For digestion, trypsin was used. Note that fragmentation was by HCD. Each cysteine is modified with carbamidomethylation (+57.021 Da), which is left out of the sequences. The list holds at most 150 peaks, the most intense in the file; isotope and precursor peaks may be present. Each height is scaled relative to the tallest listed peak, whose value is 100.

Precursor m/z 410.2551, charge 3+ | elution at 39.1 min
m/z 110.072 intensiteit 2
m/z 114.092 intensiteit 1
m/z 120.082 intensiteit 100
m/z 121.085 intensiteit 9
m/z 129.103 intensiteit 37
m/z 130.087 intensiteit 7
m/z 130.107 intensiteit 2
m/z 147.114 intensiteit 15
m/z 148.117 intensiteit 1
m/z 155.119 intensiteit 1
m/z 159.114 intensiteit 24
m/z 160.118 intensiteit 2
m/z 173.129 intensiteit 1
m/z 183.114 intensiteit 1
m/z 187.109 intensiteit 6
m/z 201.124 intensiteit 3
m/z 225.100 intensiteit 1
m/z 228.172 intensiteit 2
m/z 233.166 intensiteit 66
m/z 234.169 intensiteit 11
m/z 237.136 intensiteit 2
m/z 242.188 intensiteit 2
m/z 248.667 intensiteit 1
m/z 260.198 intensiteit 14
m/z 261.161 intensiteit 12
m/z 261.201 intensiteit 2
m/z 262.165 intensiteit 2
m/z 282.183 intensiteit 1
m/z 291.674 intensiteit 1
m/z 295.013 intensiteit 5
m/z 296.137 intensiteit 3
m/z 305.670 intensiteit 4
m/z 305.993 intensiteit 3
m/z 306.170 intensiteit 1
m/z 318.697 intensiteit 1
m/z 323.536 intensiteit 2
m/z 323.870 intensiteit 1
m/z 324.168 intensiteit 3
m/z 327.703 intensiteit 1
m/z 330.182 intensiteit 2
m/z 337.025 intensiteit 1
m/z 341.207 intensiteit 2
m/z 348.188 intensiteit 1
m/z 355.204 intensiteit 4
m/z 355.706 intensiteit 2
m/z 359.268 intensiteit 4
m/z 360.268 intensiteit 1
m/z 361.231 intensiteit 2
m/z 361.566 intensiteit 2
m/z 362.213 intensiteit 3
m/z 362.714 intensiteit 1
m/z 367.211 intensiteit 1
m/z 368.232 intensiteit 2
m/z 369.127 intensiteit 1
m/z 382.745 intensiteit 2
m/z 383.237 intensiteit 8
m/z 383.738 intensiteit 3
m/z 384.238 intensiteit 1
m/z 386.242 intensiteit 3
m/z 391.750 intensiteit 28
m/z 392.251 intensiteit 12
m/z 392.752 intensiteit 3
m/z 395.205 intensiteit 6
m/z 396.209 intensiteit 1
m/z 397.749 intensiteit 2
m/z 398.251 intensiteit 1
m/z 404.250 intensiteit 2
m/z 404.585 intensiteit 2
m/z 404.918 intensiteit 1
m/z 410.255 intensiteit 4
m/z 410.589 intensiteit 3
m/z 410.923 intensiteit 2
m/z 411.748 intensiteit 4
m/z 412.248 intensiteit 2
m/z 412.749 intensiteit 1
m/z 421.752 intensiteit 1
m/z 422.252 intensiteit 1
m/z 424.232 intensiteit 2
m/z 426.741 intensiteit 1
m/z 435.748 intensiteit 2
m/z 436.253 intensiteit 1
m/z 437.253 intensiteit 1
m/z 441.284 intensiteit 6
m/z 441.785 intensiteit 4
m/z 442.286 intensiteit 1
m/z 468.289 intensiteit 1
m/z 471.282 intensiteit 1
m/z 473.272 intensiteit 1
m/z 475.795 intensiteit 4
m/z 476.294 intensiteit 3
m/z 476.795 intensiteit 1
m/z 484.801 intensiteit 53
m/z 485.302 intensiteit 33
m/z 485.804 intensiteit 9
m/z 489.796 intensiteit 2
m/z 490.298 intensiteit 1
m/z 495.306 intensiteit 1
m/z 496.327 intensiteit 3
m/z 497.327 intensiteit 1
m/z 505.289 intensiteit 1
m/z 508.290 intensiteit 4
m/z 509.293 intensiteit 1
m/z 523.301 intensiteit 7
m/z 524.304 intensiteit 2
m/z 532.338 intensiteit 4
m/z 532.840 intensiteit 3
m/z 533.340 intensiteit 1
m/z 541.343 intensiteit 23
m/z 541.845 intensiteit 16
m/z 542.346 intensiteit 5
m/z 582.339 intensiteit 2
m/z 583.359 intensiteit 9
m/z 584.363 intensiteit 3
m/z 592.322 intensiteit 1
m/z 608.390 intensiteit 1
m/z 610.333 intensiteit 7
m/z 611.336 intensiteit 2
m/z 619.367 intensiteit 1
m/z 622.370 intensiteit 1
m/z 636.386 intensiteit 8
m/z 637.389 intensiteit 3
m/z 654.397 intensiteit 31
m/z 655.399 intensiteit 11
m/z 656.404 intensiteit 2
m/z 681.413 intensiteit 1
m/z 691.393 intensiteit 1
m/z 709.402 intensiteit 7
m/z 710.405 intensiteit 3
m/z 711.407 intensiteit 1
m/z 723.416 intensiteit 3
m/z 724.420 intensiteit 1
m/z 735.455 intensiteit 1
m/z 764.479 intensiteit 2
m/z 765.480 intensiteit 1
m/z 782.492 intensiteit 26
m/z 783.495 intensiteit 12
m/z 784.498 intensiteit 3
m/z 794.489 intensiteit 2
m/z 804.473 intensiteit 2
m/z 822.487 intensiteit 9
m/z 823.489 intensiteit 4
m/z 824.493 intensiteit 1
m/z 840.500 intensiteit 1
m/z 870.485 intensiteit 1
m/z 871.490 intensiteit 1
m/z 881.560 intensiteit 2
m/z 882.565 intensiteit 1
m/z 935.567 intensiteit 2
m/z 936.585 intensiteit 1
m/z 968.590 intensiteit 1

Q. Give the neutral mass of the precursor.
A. The m/z less the proton mass (1.00728), all multiplied by 3, is 1227.743 Da.

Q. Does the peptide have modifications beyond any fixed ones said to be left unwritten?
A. No.

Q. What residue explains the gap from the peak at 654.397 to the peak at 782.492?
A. The spacing comes out at 128.095. That corresponds to lysine (K), residue mass 128.095.

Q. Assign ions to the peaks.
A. y1 +K (147.114) | y2 +L (260.198) | y3 +V (359.268) | y4 +H (496.327) | y4^2+ (248.667) | y5 +S (583.359) | y6 +A (654.397) | y6^2+ (327.703) | y7 +K (782.492) | y7^2+ (391.750) | y8 +V (881.560) | y8^2+ (441.284) | y9 +S (968.590) | y9^2+ (484.801) | y9^3+ (323.536) | y10^2+ +L (541.343) | y10^3+ (361.231) | b2 +FL (261.161) | b8 (870.485) | b8^2+ (435.748) | y1-18 (129.103) | y1-17 (130.087) | y2-18 (242.188) | y6-18 (636.386) | y6-18^2+ (318.697) | y7-18 (764.479) | y7-18^2+ (382.745) | y7-17^2+ (383.237) | y9-18^2+ (475.795) | y10-18^2+ (532.338) | b3-18 (330.182) | b8-18^2+ (426.741) | a2 (233.166) | parent-18^3+ (404.250) | parent^3+ (410.255) | internal SV-28 (159.114) | internal LS-28 (173.129) | internal LS-18 (183.114) | internal SV (187.109) | internal LS (201.124) | internal SH (225.100) | internal VK (228.172) | internal HV (237.136) | internal ASH (296.137) | internal SHV (324.168) | internal SVKA (386.242) | internal ASHV (395.205) | internal KASH (424.232) | internal SHVL (437.253) | immonium H (110.072) | immonium F (120.082) | immonium F 13C (121.085) | y1-18 13C (130.107) | y1 13C (148.117) | internal SV-28 13C (160.118) | a2 13C (234.169) | y2 13C (261.201) | b2 13C (262.165) | y9^3+ 13C (323.870) | y3 13C (360.268) | y10^3+ 13C (361.566) | y7-17^2+ 13C (383.738) | y7-17^2+ 13C2 (384.238) | y7^2+ 13C (392.251) | y7^2+ 13C2 (392.752) | internal ASHV 13C (396.209) | parent-18^3+ 13C (404.585) | parent-18^3+ 13C2 (404.918) | parent^3+ 13C (410.589) | parent^3+ 13C2 (410.923) | b8^2+ 13C (436.253) | y8^2+ 13C (441.785) | y8^2+ 13C2 (442.286) | y9-18^2+ 13C (476.294) | y9-18^2+ 13C2 (476.795) | y9^2+ 13C (485.302) | y9^2+ 13C2 (485.804) | y4 13C (497.327) | y10-18^2+ 13C (532.840) | y10-18^2+ 13C2 (533.340) | y10^2+ 13C (541.845) | y10^2+ 13C2 (542.346) | y5 13C (584.363) | y6-18 13C (637.389) | y6 13C (655.399) | y6 13C2 (656.404) | y7-18 13C (765.480) | y7 13C (783.495) | y7 13C2 (784.498) | b8 13C (871.490) | y8 13C (882.565)

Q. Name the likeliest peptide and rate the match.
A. FLSVKASHVLK
Match probability: 0.99